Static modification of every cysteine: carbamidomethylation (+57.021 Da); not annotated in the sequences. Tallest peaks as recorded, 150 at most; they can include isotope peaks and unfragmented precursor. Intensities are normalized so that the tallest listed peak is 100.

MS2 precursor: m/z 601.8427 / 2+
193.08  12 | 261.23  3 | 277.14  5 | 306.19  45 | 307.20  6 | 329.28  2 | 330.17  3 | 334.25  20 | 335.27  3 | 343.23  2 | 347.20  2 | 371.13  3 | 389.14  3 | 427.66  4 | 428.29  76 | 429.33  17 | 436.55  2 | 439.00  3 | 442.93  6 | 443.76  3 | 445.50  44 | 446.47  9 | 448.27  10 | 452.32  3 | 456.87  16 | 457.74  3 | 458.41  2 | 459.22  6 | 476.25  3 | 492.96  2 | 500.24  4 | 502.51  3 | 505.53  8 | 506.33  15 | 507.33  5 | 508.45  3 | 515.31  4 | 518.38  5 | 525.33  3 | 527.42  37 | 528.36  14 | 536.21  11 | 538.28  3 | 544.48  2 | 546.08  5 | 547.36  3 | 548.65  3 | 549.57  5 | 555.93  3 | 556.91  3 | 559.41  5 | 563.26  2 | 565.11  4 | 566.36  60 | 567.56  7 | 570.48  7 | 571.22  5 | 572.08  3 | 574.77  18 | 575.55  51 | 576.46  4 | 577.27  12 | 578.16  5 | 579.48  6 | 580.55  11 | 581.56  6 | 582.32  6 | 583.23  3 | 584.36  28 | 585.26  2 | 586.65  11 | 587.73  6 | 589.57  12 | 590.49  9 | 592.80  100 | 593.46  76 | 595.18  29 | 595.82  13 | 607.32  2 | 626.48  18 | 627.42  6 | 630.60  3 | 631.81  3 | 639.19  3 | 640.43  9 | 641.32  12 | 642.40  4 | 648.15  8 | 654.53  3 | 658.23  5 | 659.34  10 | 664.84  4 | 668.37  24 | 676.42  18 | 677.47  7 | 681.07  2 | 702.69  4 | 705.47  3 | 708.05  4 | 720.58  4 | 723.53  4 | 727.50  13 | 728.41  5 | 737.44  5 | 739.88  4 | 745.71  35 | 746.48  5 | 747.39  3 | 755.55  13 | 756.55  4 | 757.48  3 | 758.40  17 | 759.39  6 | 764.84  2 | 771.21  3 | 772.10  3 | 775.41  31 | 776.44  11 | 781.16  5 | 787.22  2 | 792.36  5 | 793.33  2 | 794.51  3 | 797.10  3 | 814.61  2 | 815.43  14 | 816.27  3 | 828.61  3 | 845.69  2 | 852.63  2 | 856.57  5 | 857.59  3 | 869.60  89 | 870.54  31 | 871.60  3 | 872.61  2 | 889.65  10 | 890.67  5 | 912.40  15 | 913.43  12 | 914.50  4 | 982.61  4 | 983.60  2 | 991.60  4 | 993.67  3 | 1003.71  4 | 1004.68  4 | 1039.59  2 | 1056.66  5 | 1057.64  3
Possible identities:
* QAFESIVPAIK, 0.50
* QAFESIVPALK, 0.50
The I/L forms fit the peaks equally well.
Observed mass: 1201.671 Da
Identified fragments (best match):
592.80  prec-H2O++
428.29  y4
527.42  y5
775.41  b7
676.42  b6
429.33  y4 isotope
758.40  b7-NH3
528.36  y5 isotope
727.50  y7
776.44  b7 isotope
448.27  a4
659.34  b6-NH3
640.43  y6
677.47  b6 isotope
459.22  b4-NH3
759.39  b7-NH3 isotope
856.57  y8
728.41  y7 isotope
1003.71  y9
330.17  b3-NH3
857.59  y8 isotope
476.25  b4
1039.59  b10-NH3
563.26  b5
329.28  b3-H2O
347.20  b3

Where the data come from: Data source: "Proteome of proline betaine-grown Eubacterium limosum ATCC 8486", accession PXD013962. The sample was sourced from Eubacterium limosum. The sample: strain: ATCC 8486; material: cells; medium: defined medium with 50 mM proline betaine; treatment: growth substrate proline betaine. The digestion used trypsin. Analysis was carried out on Orbitrap Fusion. Fragment tolerance: 0.5 m/z.